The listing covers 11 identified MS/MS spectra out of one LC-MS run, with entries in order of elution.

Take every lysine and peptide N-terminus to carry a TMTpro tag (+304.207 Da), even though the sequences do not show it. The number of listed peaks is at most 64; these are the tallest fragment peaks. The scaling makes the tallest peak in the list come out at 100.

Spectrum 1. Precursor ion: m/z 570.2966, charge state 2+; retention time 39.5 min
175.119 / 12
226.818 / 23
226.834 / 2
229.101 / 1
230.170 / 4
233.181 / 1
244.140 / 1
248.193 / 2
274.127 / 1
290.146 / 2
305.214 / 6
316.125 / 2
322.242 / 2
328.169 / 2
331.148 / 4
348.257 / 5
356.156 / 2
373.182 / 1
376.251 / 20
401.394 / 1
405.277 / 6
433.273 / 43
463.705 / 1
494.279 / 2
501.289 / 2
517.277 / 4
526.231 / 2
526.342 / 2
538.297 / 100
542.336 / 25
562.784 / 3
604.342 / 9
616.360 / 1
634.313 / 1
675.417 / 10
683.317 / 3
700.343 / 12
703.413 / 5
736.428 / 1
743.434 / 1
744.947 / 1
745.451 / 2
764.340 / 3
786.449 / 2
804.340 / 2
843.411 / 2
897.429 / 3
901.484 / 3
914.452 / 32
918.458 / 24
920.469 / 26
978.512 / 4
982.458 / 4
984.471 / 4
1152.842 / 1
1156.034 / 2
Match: APMVM[Oxidation]DR
Match probability: 90%
Precursor mass error: -1.1 ppm | Intensity explained: 42% | Backbone bonds with an ion: 5 of 6 | Neutral mass: 1138.579 Da
Matched peaks:
175.119 / 12 y1
226.818 / 23 unassigned
226.834 / 2 unassigned
229.101 / 1 unassigned
230.170 / 4 unassigned
233.181 / 1 unassigned
244.140 / 1 unassigned
248.193 / 2 unassigned
274.127 / 1 unassigned
290.146 / 2 y2
305.214 / 6 tag ion
316.125 / 2 unassigned
322.242 / 2 unassigned
328.169 / 2 unassigned
331.148 / 4 unassigned
348.257 / 5 a1
356.156 / 2 unassigned
373.182 / 1 y3-64
376.251 / 20 b1
401.394 / 1 unassigned
405.277 / 6 unassigned
433.273 / 43 unassigned
463.705 / 1 unassigned
494.279 / 2 unassigned
501.289 / 2 unassigned
517.277 / 4 unassigned
526.231 / 2 unassigned
526.342 / 2 unassigned
538.297 / 100 prec-64^2+
542.336 / 25 unassigned
562.784 / 3 unassigned
604.342 / 9 b3
616.360 / 1 unassigned
634.313 / 1 unassigned
675.417 / 10 a4
683.317 / 3 unassigned
700.343 / 12 y6-64
703.413 / 5 b4
736.428 / 1 unassigned
743.434 / 1 unassigned
744.947 / 1 unassigned
745.451 / 2 unassigned
764.340 / 3 y6
786.449 / 2 b5-64
804.340 / 2 unassigned
843.411 / 2 unassigned
897.429 / 3 unassigned
901.484 / 3 unassigned
914.452 / 32 unassigned
918.458 / 24 unassigned
920.469 / 26 unassigned
978.512 / 4 unassigned
982.458 / 4 unassigned
984.471 / 4 unassigned
1152.842 / 1 unassigned
1156.034 / 2 unassigned

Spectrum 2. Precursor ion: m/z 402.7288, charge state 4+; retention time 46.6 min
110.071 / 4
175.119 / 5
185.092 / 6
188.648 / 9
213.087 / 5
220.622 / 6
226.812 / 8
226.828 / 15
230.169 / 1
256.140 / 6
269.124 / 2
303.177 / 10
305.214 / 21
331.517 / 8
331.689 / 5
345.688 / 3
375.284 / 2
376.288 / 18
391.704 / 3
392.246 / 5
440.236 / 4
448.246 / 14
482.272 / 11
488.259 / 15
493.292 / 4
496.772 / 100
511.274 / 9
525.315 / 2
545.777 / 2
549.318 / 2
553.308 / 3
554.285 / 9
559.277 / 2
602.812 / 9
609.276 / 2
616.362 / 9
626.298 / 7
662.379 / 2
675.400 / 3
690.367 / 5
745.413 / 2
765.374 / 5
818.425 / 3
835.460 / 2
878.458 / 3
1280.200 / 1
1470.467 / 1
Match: VPDPLRDAHQR
Match probability: 99%
Precursor mass error: -0.2 ppm | Intensity explained: 81% | Backbone bonds with an ion: 10 of 10 | Neutral mass: 1606.886 Da
Matched peaks:
110.071 / 4 immonium H
175.119 / 5 y1
185.092 / 6 internal PD-28
188.648 / 9 unassigned
213.087 / 5 internal PD
220.622 / 6 y3^2+
226.812 / 8 unassigned
226.828 / 15 unassigned
230.169 / 1 unassigned
256.140 / 6 y4^2+
269.124 / 2 unassigned
303.177 / 10 y2
305.214 / 21 tag ion
331.517 / 8 y8^3+
331.689 / 5 unassigned
345.688 / 3 unassigned
375.284 / 2 unassigned
376.288 / 18 a1
391.704 / 3 y6^2+
392.246 / 5 unassigned
440.236 / 4 y3
448.246 / 14 y7^2+
482.272 / 11 internal DPLR
488.259 / 15 y8-17^2+
493.292 / 4 unassigned
496.772 / 100 y8^2+
511.274 / 9 y4
525.315 / 2 unassigned
545.777 / 2 y9-17^2+
549.318 / 2 b7^2+
553.308 / 3 internal PLRDA
554.285 / 9 y9^2+
559.277 / 2 unassigned
602.812 / 9 y10^2+
609.276 / 2 y5-17
616.362 / 9 b3
626.298 / 7 y5
662.379 / 2 unassigned
675.400 / 3 unassigned
690.367 / 5 internal PLRDAH
745.413 / 2 unassigned
765.374 / 5 y6-17
818.425 / 3 unassigned
835.460 / 2 unassigned
878.458 / 3 y7-17
1280.200 / 1 unassigned
1470.467 / 1 unassigned

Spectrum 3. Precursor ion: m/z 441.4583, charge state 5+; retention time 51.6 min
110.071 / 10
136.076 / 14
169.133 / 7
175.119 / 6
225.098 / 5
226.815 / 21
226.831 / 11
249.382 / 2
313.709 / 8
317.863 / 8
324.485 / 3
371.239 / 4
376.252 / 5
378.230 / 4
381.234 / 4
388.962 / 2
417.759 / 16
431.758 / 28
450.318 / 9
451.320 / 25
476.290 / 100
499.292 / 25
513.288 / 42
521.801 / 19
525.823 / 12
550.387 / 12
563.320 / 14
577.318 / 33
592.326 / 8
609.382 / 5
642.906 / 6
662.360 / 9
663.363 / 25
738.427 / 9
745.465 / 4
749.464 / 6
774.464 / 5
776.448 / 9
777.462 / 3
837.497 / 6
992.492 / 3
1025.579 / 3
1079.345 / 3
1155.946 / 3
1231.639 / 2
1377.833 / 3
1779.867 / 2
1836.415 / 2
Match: RVGGSTYQVPVEVRPVR
Match probability: 99%
Precursor mass error: -0.3 ppm | Intensity explained: 50% | Backbone bonds with an ion: 9 of 16 | Neutral mass: 2202.255 Da
Matched peaks:
110.071 / 10 unassigned
136.076 / 14 immonium Y
169.133 / 7 unassigned
175.119 / 6 y1
225.098 / 5 unassigned
226.815 / 21 unassigned
226.831 / 11 unassigned
249.382 / 2 unassigned
313.709 / 8 y5^2+
317.863 / 8 y8^3+
324.485 / 3 unassigned
371.239 / 4 y3
376.252 / 5 unassigned
378.230 / 4 y6^2+
381.234 / 4 b5^2+
388.962 / 2 unassigned
417.759 / 16 unassigned
431.758 / 28 b6^2+
450.318 / 9 unassigned
451.320 / 25 unassigned
476.290 / 100 y8^2+
499.292 / 25 unassigned
513.288 / 42 b7^2+
521.801 / 19 unassigned
525.823 / 12 y9^2+
550.387 / 12 unassigned
563.320 / 14 unassigned
577.318 / 33 b8^2+
592.326 / 8 unassigned
609.382 / 5 y5-17
642.906 / 6 unassigned
662.360 / 9 unassigned
663.363 / 25 unassigned
738.427 / 9 y6-17
745.465 / 4 unassigned
749.464 / 6 unassigned
774.464 / 5 unassigned
776.448 / 9 unassigned
777.462 / 3 unassigned
837.497 / 6 y7-17
992.492 / 3 unassigned
1025.579 / 3 b7
1079.345 / 3 unassigned
1155.946 / 3 unassigned
1231.639 / 2 unassigned
1377.833 / 3 unassigned
1779.867 / 2 unassigned
1836.415 / 2 unassigned

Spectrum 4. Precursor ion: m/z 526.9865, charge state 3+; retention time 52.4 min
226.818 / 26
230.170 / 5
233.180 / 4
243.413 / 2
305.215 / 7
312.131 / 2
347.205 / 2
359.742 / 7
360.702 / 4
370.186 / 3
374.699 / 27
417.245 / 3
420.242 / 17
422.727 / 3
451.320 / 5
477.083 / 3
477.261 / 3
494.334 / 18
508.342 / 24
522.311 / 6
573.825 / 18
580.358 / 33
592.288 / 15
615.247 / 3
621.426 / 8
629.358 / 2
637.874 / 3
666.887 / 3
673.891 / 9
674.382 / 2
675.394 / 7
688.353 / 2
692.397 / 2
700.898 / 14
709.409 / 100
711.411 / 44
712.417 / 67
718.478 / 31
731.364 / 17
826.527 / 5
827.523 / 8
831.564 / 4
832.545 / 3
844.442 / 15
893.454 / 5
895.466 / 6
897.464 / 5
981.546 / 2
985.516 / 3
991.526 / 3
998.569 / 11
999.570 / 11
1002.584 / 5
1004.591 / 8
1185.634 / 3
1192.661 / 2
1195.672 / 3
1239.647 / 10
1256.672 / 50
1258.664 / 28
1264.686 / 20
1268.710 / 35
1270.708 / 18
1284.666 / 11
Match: DGDRLPIGK
Match probability: 99%
Precursor mass error: -0.6 ppm | Intensity explained: 28% | Backbone bonds with an ion: 8 of 8 | Neutral mass: 1577.938 Da
Matched peaks:
226.818 / 26 unassigned
230.170 / 5 unassigned
233.180 / 4 unassigned
243.413 / 2 unassigned
305.215 / 7 tag ion
312.131 / 2 unassigned
347.205 / 2 unassigned
359.742 / 7 y4^2+
360.702 / 4 unassigned
370.186 / 3 unassigned
374.699 / 27 b4^2+
417.245 / 3 unassigned
420.242 / 17 b1
422.727 / 3 b5-17^2+
451.320 / 5 y1
477.083 / 3 unassigned
477.261 / 3 b2
494.334 / 18 y6^2+
508.342 / 24 y2
522.311 / 6 unassigned
573.825 / 18 unassigned
580.358 / 33 y8^2+
592.288 / 15 b3
615.247 / 3 unassigned
621.426 / 8 y3
629.358 / 2 unassigned
637.874 / 3 unassigned
666.887 / 3 unassigned
673.891 / 9 unassigned
674.382 / 2 unassigned
675.394 / 7 unassigned
688.353 / 2 unassigned
692.397 / 2 unassigned
700.898 / 14 unassigned
709.409 / 100 unassigned
711.411 / 44 unassigned
712.417 / 67 unassigned
718.478 / 31 y4
731.364 / 17 b4-17
826.527 / 5 unassigned
827.523 / 8 unassigned
831.564 / 4 y5
832.545 / 3 unassigned
844.442 / 15 b5-17
893.454 / 5 unassigned
895.466 / 6 unassigned
897.464 / 5 unassigned
981.546 / 2 unassigned
985.516 / 3 unassigned
991.526 / 3 unassigned
998.569 / 11 unassigned
999.570 / 11 unassigned
1002.584 / 5 unassigned
1004.591 / 8 unassigned
1185.634 / 3 unassigned
1192.661 / 2 unassigned
1195.672 / 3 unassigned
1239.647 / 10 unassigned
1256.672 / 50 unassigned
1258.664 / 28 unassigned
1264.686 / 20 unassigned
1268.710 / 35 unassigned
1270.708 / 18 unassigned
1284.666 / 11 unassigned

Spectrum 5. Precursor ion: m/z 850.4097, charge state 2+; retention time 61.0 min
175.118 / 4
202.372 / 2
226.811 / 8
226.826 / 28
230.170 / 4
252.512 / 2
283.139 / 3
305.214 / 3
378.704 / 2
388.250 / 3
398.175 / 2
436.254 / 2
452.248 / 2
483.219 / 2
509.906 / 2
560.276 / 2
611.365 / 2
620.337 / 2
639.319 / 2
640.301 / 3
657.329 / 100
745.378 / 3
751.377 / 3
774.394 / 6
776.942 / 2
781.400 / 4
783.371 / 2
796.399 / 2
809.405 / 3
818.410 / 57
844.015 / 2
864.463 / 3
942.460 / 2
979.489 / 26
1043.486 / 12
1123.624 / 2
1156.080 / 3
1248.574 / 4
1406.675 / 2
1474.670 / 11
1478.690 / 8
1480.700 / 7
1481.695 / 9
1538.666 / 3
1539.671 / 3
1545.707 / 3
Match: M[Oxidation]MTMLDPANAER
Match probability: 85%
Next best: other [15%]
Precursor mass error: -0.9 ppm | Intensity explained: 63% | Backbone bonds with an ion: 4 of 11 | Neutral mass: 1698.805 Da
Matched peaks:
175.118 / 4 y1
202.372 / 2 unassigned
226.811 / 8 unassigned
226.826 / 28 unassigned
230.170 / 4 unassigned
252.512 / 2 unassigned
283.139 / 3 internal PAN
305.214 / 3 tag ion
378.704 / 2 unassigned
388.250 / 3 unassigned
398.175 / 2 unassigned
436.254 / 2 unassigned
452.248 / 2 b1
483.219 / 2 internal PANAE
509.906 / 2 unassigned
560.276 / 2 y5
611.365 / 2 unassigned
620.337 / 2 b3-64
639.319 / 2 y6-18
640.301 / 3 y6-17
657.329 / 100 y6
745.378 / 3 unassigned
751.377 / 3 b4-64
774.394 / 6 unassigned
776.942 / 2 unassigned
781.400 / 4 unassigned
783.371 / 2 unassigned
796.399 / 2 unassigned
809.405 / 3 unassigned
818.410 / 57 prec-64^2+
844.015 / 2 unassigned
864.463 / 3 b5-64
942.460 / 2 unassigned
979.489 / 26 b6-64
1043.486 / 12 b6
1123.624 / 2 unassigned
1156.080 / 3 unassigned
1248.574 / 4 y11
1406.675 / 2 unassigned
1474.670 / 11 unassigned
1478.690 / 8 unassigned
1480.700 / 7 unassigned
1481.695 / 9 unassigned
1538.666 / 3 unassigned
1539.671 / 3 unassigned
1545.707 / 3 unassigned

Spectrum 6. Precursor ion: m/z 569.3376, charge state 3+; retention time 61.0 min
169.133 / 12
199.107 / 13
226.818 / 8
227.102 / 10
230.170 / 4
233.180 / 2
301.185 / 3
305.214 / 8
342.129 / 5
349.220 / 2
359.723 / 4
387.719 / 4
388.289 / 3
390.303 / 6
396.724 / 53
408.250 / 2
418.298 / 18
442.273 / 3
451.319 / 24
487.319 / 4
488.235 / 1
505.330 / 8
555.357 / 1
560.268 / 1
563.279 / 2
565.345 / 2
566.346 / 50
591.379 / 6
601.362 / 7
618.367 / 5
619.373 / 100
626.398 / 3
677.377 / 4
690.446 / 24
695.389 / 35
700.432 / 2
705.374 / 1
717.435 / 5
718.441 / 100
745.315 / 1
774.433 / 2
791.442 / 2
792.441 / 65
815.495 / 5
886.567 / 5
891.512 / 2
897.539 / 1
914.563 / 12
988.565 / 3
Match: ISNVPVPEDK
Match probability: 99%
Precursor mass error: +0.1 ppm | Intensity explained: 90% | Backbone bonds with an ion: 9 of 9 | Neutral mass: 1704.991 Da
Matched peaks:
169.133 / 12 unassigned
199.107 / 13 internal PE-28
226.818 / 8 unassigned
227.102 / 10 internal PE
230.170 / 4 unassigned
233.180 / 2 unassigned
301.185 / 3 unassigned
305.214 / 8 tag ion
342.129 / 5 internal PED
349.220 / 2 unassigned
359.723 / 4 unassigned
387.719 / 4 y4-18^2+
388.289 / 3 unassigned
390.303 / 6 a1
396.724 / 53 y4^2+
408.250 / 2 unassigned
418.298 / 18 b1
442.273 / 3 unassigned
451.319 / 24 y1
487.319 / 4 b2-18
488.235 / 1 unassigned
505.330 / 8 b2
555.357 / 1 unassigned
560.268 / 1 unassigned
563.279 / 2 unassigned
565.345 / 2 unassigned
566.346 / 50 y2
591.379 / 6 a3
601.362 / 7 b3-18
618.367 / 5 unassigned
619.373 / 100 b3
626.398 / 3 unassigned
677.377 / 4 y3-18
690.446 / 24 a4
695.389 / 35 y3
700.432 / 2 b4-18
705.374 / 1 unassigned
717.435 / 5 unassigned
718.441 / 100 b4
745.315 / 1 unassigned
774.433 / 2 y4-18
791.442 / 2 unassigned
792.441 / 65 y4
815.495 / 5 b5
886.567 / 5 a6
891.512 / 2 y5
897.539 / 1 b6-17
914.563 / 12 b6
988.565 / 3 y6

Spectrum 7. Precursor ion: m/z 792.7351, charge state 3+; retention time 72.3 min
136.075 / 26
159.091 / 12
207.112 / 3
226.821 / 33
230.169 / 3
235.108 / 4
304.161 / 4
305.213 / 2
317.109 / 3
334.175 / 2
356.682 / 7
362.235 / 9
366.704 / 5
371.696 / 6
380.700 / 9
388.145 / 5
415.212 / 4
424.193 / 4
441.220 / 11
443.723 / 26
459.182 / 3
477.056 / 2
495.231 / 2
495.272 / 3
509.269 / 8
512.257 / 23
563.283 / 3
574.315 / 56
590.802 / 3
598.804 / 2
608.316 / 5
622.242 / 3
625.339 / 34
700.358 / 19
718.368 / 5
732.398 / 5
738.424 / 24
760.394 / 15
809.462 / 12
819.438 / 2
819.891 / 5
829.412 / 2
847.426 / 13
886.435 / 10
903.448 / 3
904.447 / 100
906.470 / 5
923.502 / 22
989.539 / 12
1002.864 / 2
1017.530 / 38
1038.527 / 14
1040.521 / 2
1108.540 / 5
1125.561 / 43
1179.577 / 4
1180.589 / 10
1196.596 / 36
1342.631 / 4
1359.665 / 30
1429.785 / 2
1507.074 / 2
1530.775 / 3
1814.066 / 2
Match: GPDWSGIYASDNAILAHER
Match probability: 99%
Precursor mass error: +0.2 ppm | Intensity explained: 79% | Backbone bonds with an ion: 16 of 18 | Neutral mass: 2375.183 Da
Matched peaks:
136.075 / 26 immonium Y
159.091 / 12 immonium W
207.112 / 3 internal YA-28
226.821 / 33 unassigned
230.169 / 3 unassigned
235.108 / 4 internal YA
304.161 / 4 y2
305.213 / 2 tag ion
317.109 / 3 internal SDN
334.175 / 2 internal GIY
356.682 / 7 unassigned
362.235 / 9 b1
366.704 / 5 unassigned
371.696 / 6 unassigned
380.700 / 9 unassigned
388.145 / 5 internal ASDN
415.212 / 4 unassigned
424.193 / 4 y3-17
441.220 / 11 y3
443.723 / 26 unassigned
459.182 / 3 unassigned
477.056 / 2 unassigned
495.231 / 2 y4-17
495.272 / 3 unassigned
509.269 / 8 unassigned
512.257 / 23 y4
563.283 / 3 y10^2+
574.315 / 56 b3
590.802 / 3 unassigned
598.804 / 2 y11^2+
608.316 / 5 y5-17
622.242 / 3 unassigned
625.339 / 34 y5
700.358 / 19 unassigned
718.368 / 5 unassigned
732.398 / 5 a4
738.424 / 24 y6
760.394 / 15 b4
809.462 / 12 y7
819.438 / 2 unassigned
819.891 / 5 unassigned
829.412 / 2 b5-18
847.426 / 13 b5
886.435 / 10 b6-18
903.448 / 3 unassigned
904.447 / 100 b6
906.470 / 5 y8-17
923.502 / 22 y8
989.539 / 12 a7
1002.864 / 2 unassigned
1017.530 / 38 b7
1038.527 / 14 y9
1040.521 / 2 unassigned
1108.540 / 5 y10-17
1125.561 / 43 y10
1179.577 / 4 y11-17
1180.589 / 10 b8
1196.596 / 36 y11
1342.631 / 4 y12-17
1359.665 / 30 y12
1429.785 / 2 unassigned
1507.074 / 2 unassigned
1530.775 / 3 unassigned
1814.066 / 2 unassigned

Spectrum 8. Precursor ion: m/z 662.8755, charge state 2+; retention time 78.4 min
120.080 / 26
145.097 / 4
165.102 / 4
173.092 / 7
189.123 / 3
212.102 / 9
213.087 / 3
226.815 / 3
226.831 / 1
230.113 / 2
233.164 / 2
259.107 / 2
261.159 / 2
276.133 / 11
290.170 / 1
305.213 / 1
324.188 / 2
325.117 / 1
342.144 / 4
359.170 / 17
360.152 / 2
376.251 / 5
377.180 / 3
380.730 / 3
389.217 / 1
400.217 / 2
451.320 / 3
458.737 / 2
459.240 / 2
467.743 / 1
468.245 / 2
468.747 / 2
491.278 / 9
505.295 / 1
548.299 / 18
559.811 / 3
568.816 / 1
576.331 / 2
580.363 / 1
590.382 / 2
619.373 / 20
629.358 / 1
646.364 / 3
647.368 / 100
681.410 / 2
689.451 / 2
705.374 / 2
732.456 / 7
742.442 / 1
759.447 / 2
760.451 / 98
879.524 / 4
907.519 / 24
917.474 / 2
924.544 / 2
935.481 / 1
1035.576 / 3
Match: ADGVIFQTAV
Match probability: 99%
Precursor mass error: +0.4 ppm | Intensity explained: 85% | Backbone bonds with an ion: 8 of 9 | Neutral mass: 1323.736 Da
Matched peaks:
120.080 / 26 immonium F
145.097 / 4 internal TA-28
165.102 / 4 unassigned
173.092 / 7 internal TA
189.123 / 3 y2
212.102 / 9 internal QT-18
213.087 / 3 unassigned
226.815 / 3 unassigned
226.831 / 1 unassigned
230.113 / 2 internal QT
233.164 / 2 internal IF-28
259.107 / 2 unassigned
261.159 / 2 internal IF
276.133 / 11 internal FQ
290.170 / 1 y3
305.213 / 1 tag ion
324.188 / 2 unassigned
325.117 / 1 unassigned
342.144 / 4 unassigned
359.170 / 17 internal FQT-18
360.152 / 2 unassigned
376.251 / 5 b1
377.180 / 3 internal FQT
380.730 / 3 unassigned
389.217 / 1 internal IFQ
400.217 / 2 y4-18
451.320 / 3 unassigned
458.737 / 2 unassigned
459.240 / 2 unassigned
467.743 / 1 unassigned
468.245 / 2 unassigned
468.747 / 2 unassigned
491.278 / 9 b2
505.295 / 1 unassigned
548.299 / 18 b3
559.811 / 3 unassigned
568.816 / 1 unassigned
576.331 / 2 unassigned
580.363 / 1 unassigned
590.382 / 2 unassigned
619.373 / 20 a4
629.358 / 1 b4-18
646.364 / 3 unassigned
647.368 / 100 b4
681.410 / 2 unassigned
689.451 / 2 unassigned
705.374 / 2 unassigned
732.456 / 7 a5
742.442 / 1 b5-18
759.447 / 2 unassigned
760.451 / 98 b5
879.524 / 4 a6
907.519 / 24 b6
917.474 / 2 unassigned
924.544 / 2 unassigned
935.481 / 1 unassigned
1035.576 / 3 b7

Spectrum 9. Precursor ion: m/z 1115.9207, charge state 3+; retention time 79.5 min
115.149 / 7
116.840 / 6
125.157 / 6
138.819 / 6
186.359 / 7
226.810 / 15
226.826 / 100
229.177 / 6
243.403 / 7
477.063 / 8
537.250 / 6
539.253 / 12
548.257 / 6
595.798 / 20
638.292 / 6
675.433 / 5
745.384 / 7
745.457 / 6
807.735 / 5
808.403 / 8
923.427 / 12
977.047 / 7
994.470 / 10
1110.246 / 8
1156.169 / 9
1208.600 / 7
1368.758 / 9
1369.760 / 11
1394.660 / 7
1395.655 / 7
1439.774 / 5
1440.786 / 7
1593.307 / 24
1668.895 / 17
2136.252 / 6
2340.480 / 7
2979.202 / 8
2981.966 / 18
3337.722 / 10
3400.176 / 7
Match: SGETEDATIADLAVGTAAGQIKTGSMSR
Match probability: 90%
Precursor mass error: +0.7 ppm | Intensity explained: 27% | Backbone bonds with an ion: 10 of 27 | Neutral mass: 3344.740 Da
Matched peaks:
115.149 / 7 unassigned
116.840 / 6 unassigned
125.157 / 6 unassigned
138.819 / 6 unassigned
186.359 / 7 unassigned
226.810 / 15 unassigned
226.826 / 100 unassigned
229.177 / 6 unassigned
243.403 / 7 unassigned
477.063 / 8 unassigned
537.250 / 6 y5
539.253 / 12 unassigned
548.257 / 6 unassigned
595.798 / 20 unassigned
638.292 / 6 y6
675.433 / 5 unassigned
745.384 / 7 unassigned
745.457 / 6 unassigned
807.735 / 5 unassigned
808.403 / 8 b5
923.427 / 12 b6
977.047 / 7 unassigned
994.470 / 10 b7
1110.246 / 8 prec-17^3+
1156.169 / 9 unassigned
1208.600 / 7 b9
1368.758 / 9 y10
1369.760 / 11 y10 isotope
1394.660 / 7 b11
1395.655 / 7 b11 isotope
1439.774 / 5 y11
1440.786 / 7 y11 isotope
1593.307 / 24 unassigned
1668.895 / 17 y14
2136.252 / 6 unassigned
2340.480 / 7 unassigned
2979.202 / 8 unassigned
2981.966 / 18 unassigned
3337.722 / 10 unassigned
3400.176 / 7 unassigned

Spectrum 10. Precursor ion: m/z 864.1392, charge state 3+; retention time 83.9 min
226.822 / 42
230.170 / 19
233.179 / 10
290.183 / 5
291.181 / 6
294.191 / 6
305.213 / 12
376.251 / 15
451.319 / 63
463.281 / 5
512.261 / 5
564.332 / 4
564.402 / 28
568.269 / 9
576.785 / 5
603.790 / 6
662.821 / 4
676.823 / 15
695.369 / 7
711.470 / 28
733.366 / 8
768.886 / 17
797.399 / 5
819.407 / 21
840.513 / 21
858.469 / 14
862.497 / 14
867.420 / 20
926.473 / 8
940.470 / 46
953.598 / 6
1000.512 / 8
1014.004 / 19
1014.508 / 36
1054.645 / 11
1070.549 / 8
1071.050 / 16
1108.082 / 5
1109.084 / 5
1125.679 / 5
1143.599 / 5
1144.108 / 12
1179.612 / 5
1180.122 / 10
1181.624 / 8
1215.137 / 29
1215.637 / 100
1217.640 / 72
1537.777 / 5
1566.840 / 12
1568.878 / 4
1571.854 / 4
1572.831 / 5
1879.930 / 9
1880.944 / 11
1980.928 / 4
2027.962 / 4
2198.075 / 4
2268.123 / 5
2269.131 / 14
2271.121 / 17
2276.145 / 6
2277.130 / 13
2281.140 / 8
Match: ASTMGDREAELATLEFLK
Match probability: 99%
Precursor mass error: -0.4 ppm | Intensity explained: 51% | Backbone bonds with an ion: 15 of 17 | Neutral mass: 2589.396 Da
Matched peaks:
226.822 / 42 unassigned
230.170 / 19 unassigned
233.179 / 10 unassigned
290.183 / 5 unassigned
291.181 / 6 unassigned
294.191 / 6 unassigned
305.213 / 12 tag ion
376.251 / 15 b1
451.319 / 63 y1
463.281 / 5 b2
512.261 / 5 b7^2+
564.332 / 4 b3
564.402 / 28 y2
568.269 / 9 b8-17^2+
576.785 / 5 b8^2+
603.790 / 6 b9-17^2+
662.821 / 4 unassigned
676.823 / 15 b10^2+
695.369 / 7 b4
711.470 / 28 y3
733.366 / 8 b11^2+
768.886 / 17 b12^2+
797.399 / 5 unassigned
819.407 / 21 b13^2+
840.513 / 21 y4
858.469 / 14 prec-17^3+
862.497 / 14 y12^2+
867.420 / 20 b6
926.473 / 8 unassigned
940.470 / 46 b15^2+
953.598 / 6 y5
1000.512 / 8 unassigned
1014.004 / 19 b16^2+
1014.508 / 36 b16^2+ isotope
1054.645 / 11 y6
1070.549 / 8 b17^2+
1071.050 / 16 b17^2+ isotope
1108.082 / 5 y17^2+
1109.084 / 5 unassigned
1125.679 / 5 y7
1143.599 / 5 unassigned
1144.108 / 12 unassigned
1179.612 / 5 unassigned
1180.122 / 10 unassigned
1181.624 / 8 unassigned
1215.137 / 29 unassigned
1215.637 / 100 unassigned
1217.640 / 72 unassigned
1537.777 / 5 unassigned
1566.840 / 12 unassigned
1568.878 / 4 unassigned
1571.854 / 4 unassigned
1572.831 / 5 unassigned
1879.930 / 9 b15
1880.944 / 11 b15 isotope
1980.928 / 4 unassigned
2027.962 / 4 unassigned
2198.075 / 4 unassigned
2268.123 / 5 unassigned
2269.131 / 14 unassigned
2271.121 / 17 unassigned
2276.145 / 6 unassigned
2277.130 / 13 unassigned
2281.140 / 8 unassigned

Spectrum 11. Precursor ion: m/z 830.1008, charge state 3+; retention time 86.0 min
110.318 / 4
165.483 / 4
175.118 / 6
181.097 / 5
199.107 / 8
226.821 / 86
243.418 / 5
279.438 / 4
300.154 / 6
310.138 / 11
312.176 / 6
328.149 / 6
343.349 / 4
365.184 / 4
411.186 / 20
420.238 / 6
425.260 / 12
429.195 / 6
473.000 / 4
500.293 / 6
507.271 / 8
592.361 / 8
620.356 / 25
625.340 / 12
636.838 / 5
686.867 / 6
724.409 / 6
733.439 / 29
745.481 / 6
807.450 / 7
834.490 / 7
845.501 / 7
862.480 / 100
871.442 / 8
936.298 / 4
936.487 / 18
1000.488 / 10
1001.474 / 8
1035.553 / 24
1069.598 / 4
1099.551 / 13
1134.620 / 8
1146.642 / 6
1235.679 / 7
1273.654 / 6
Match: DSLLEPTETVVEM[Oxidation]VAELHR
Match probability: 99%
Precursor mass error: -1.8 ppm | Intensity explained: 63% | Backbone bonds with an ion: 13 of 18 | Neutral mass: 2487.281 Da
Matched peaks:
110.318 / 4 unassigned
165.483 / 4 unassigned
175.118 / 6 y1
181.097 / 5 internal PT-18
199.107 / 8 internal PT
226.821 / 86 unassigned
243.418 / 5 unassigned
279.438 / 4 unassigned
300.154 / 6 internal VAE
310.138 / 11 internal EPT-18
312.176 / 6 y2
328.149 / 6 internal EPT
343.349 / 4 unassigned
365.184 / 4 unassigned
411.186 / 20 unassigned
420.238 / 6 b1
425.260 / 12 y3
429.195 / 6 internal PTET
473.000 / 4 unassigned
500.293 / 6 unassigned
507.271 / 8 b2
592.361 / 8 a3
620.356 / 25 b3
625.340 / 12 y5
636.838 / 5 unassigned
686.867 / 6 unassigned
724.409 / 6 y6
733.439 / 29 b4
745.481 / 6 unassigned
807.450 / 7 unassigned
834.490 / 7 a5
845.501 / 7 unassigned
862.480 / 100 b5
871.442 / 8 y7
936.298 / 4 unassigned
936.487 / 18 y8-64
1000.488 / 10 y8
1001.474 / 8 unassigned
1035.553 / 24 y9-64
1069.598 / 4 unassigned
1099.551 / 13 y9
1134.620 / 8 y10-64
1146.642 / 6 unassigned
1235.679 / 7 unassigned
1273.654 / 6 unassigned

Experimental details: Proteolysis was carried out with trypsin. The spectra were recorded on Orbitrap Fusion Lumos.